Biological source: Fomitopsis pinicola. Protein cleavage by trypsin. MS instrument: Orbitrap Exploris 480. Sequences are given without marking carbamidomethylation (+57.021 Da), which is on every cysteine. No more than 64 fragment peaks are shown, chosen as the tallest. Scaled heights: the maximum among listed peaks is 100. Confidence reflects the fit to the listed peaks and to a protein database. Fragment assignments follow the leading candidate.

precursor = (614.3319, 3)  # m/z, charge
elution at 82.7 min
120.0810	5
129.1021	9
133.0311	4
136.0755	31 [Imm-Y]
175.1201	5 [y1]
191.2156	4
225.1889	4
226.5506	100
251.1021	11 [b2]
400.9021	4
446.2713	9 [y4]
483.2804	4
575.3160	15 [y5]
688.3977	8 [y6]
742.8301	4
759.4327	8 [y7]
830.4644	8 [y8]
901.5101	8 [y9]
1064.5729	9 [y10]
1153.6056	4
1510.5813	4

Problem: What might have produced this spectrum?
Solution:
#1 YSLGLDKYAAAIETAVR 99%

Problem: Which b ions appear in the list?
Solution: b2.

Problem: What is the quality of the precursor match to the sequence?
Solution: That is an error of +0.4 ppm, since the calculated m/z is 614.3316.

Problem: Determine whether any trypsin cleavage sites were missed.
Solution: 1, located after K7.

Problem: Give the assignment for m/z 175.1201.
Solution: The ion y1 accounts for m/z 175.1201: the last residue (R), charge 1+.